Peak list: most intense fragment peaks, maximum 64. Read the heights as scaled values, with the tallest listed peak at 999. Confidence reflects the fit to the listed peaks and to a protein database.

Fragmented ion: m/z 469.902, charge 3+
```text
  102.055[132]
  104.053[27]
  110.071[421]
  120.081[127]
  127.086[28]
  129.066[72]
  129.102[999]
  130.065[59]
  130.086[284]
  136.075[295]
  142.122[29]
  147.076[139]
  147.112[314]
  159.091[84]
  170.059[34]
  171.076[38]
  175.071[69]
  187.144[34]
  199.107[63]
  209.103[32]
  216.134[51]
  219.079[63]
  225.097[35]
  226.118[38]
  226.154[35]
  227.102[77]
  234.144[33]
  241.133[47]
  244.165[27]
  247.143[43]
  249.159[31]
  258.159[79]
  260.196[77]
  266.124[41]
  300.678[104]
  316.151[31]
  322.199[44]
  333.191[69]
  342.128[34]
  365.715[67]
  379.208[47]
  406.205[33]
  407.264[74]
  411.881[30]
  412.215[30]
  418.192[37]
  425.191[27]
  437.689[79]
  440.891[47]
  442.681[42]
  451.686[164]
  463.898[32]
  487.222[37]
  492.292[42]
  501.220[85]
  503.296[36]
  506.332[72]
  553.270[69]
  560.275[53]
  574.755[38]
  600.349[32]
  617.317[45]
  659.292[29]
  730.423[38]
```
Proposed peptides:
#1 SSKDMESHVFLK (prob. 99%)
Modified residues: none
Elemental formula: C61H98N16O20S
Bond coverage: 10 of 11
From protein: Mediator of RNA polymerase II transcription subunit 15 (MED15, Q96RN5)
Location: 37-48
Taxon: Homo sapiens
Neutral mass: 1406.684 Da
Peak labels: {"y1": 147.112, "y2": 260.196, "y3": 407.264, "y4": 506.332, "y5^2": 322.199, "y6": 730.423, "y6^2": 365.715, "y9^2": 553.270, "y10^2": 617.317, "y10^3": 411.881, "y11^3": 440.891, "b2": 175.071, "b4": 418.192, "b8^2": 451.686, "b9^2": 501.220, "b10^2": 574.755, "y1-18": 129.102, "y1-17": 130.086, "b8-18^2": 442.681, "a2": 147.076, "p-18^3": 463.898, "internal-SK": 216.134, "internal-SH": 225.097, "internal-VF": 247.143, "imm. E": 102.055, "imm. M": 104.053, "imm. H": 110.071, "imm. F": 120.081, "y10^3 isotope": 412.215}

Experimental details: Derived from Homo sapiens. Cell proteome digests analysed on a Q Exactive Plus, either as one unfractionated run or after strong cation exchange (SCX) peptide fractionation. Sample details: method: strong cation exchange fractionation; extract: strong cation exchange peptide fraction; fraction: SCX fraction X. Digested with trypsin. Fragmentation = HCD.